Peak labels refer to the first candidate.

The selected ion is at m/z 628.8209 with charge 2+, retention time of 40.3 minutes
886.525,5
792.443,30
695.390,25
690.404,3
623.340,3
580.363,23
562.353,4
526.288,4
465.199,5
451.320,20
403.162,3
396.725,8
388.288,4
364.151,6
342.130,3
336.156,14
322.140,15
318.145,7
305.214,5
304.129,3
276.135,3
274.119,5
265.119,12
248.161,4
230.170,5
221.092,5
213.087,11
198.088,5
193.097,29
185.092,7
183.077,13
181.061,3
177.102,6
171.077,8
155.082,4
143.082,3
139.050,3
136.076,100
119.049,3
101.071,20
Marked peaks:
immonium Y 136.076
b2-18 183.077
int(PD-28) 185.092
int(GY-28) 193.097
int(PD) 213.087
int(GY) 221.092
int(YT) 265.119
int(GYT-18) 304.129
tag ion 305.214
int(GYT) 322.140
a3 336.156
int(PDE) 342.130
b3 364.151
y4(2+) 396.725
y1 451.320
b4 465.199
y2-18 562.353
y2 580.363
y3 695.390
y4 792.443
Candidate sequences: {"(+42.01)-TGYTPDEK(+304.21)": "almost certain, 99%"}
PTMs: acetylation on the N-terminus and a TMTpro tag on K8
Monoisotopic mass: 1255.6257 Da
Error: +1.2 ppm
Bonds covered: 5 of 7
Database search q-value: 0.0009
Protein's organism: Homo sapiens

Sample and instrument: Source organism: Homo sapiens. Proteins were cut into peptides with trypsin. Instrument: Q Exactive; fragmentation: HCD.